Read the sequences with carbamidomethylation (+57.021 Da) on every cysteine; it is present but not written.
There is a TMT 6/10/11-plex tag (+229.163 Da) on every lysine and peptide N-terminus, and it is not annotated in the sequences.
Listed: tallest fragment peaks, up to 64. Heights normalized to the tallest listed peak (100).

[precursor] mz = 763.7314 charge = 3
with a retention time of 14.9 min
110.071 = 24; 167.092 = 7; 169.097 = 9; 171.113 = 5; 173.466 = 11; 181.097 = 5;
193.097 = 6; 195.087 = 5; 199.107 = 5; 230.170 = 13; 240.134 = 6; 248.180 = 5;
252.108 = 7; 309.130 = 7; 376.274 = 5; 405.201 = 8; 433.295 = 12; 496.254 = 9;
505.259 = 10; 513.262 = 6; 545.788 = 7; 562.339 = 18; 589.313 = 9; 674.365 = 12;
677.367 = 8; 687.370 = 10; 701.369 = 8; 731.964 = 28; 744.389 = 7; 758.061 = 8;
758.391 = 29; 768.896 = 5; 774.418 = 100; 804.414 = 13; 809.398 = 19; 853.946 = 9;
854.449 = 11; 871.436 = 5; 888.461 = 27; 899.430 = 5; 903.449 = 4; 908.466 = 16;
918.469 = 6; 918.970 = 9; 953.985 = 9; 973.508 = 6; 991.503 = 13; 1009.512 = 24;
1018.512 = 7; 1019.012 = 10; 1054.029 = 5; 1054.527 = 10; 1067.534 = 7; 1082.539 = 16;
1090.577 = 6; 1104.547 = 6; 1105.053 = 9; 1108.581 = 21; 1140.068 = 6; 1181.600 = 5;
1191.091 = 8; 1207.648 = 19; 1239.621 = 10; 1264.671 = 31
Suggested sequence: no reliable match

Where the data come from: The sample material stems from Thermochaetoides thermophila. Conditions of this sample: strain: CGMCC 3.17990; material: mycelium; medium: CCM medium; time: 3 days growth; temperature: 30, 50 and 55 °C mixed in one TMT set; fraction: 14. Protein digestion was performed with trypsin. Spectra from Q Exactive Plus, fragmentation method HCD.